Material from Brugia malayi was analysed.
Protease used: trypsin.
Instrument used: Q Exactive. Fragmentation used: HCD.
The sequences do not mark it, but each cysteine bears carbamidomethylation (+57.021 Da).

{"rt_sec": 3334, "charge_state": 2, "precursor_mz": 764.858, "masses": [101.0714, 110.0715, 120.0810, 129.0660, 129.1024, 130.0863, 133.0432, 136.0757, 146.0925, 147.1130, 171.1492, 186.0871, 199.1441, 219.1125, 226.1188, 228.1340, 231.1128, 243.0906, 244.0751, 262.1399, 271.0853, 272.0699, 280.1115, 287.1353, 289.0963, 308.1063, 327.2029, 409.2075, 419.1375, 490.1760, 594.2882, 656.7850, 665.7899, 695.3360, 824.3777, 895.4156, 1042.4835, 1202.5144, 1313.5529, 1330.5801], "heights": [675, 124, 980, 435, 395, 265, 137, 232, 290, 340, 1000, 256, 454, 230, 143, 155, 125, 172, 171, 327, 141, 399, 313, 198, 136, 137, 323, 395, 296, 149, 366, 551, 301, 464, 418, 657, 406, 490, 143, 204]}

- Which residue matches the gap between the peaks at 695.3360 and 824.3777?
  Gap 129.0417: glutamate (E), residue mass 129.0426.

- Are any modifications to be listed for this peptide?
  No modifications to list.

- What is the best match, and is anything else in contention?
  VVQCFAETGQFDK, 0.99

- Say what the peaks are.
  Q immonium (101.0714) | F immonium (120.0810) | y1-H2O (129.1024) | y1-NH3 (130.0863) | C(cam) immonium (133.0432) | y1 (147.1130) | a2 (171.1492) | int GQ (186.0871) | b2 (199.1441) | int FA (219.1125) | int VQ (228.1340) | y2 (262.1399) | int CF-CO (280.1115) | int TGQ (287.1353) | int QC (289.0963) | int CF (308.1063) | b3 (327.2029) | y3 (409.2075) | y5 (594.2882) | y11-H2O 2+ (656.7850) | y11 2+ (665.7899) | y6 (695.3360) | y7 (824.3777) | y8 (895.4156) | y9 (1042.4835) | y10 (1202.5144) | y11-NH3 (1313.5529) | y11 (1330.5801)

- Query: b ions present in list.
  b2 and b3.

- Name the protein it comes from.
  Clathrin heavy chain (bma-chc-1, A0A0H5SLM6), residues 488 to 500.

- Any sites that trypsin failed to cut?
  No site was missed.

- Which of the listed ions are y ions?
  y1, y2, y3, y5, y6, y7, y8, y9, y10 and y11.